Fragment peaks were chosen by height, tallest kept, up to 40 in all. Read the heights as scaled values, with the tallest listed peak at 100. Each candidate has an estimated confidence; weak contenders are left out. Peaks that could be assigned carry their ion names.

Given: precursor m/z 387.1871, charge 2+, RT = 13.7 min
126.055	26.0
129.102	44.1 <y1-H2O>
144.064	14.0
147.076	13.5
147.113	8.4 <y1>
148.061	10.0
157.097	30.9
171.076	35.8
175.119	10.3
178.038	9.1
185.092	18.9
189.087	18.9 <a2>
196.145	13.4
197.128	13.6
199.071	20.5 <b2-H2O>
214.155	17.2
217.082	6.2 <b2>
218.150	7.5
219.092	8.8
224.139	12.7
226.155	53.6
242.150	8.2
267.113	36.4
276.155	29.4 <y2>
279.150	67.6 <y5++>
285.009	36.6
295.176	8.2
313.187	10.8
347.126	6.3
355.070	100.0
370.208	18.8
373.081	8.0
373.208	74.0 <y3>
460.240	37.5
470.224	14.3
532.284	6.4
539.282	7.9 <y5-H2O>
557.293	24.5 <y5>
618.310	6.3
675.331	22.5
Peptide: ESSPPEK
Probability: 0.80
Other candidates: ESPSPEK (confidence 0.10)
The order of two neighbouring residues is in doubt.
Precursor neutral mass: 772.360 Da

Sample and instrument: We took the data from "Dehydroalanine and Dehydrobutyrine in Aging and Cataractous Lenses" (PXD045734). Sampled organism(s): Homo sapiens. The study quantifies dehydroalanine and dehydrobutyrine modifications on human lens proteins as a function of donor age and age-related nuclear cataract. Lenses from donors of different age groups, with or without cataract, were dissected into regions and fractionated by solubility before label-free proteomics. Protease: trypsin. Which instrument and fragmentation? Q Exactive and HCD.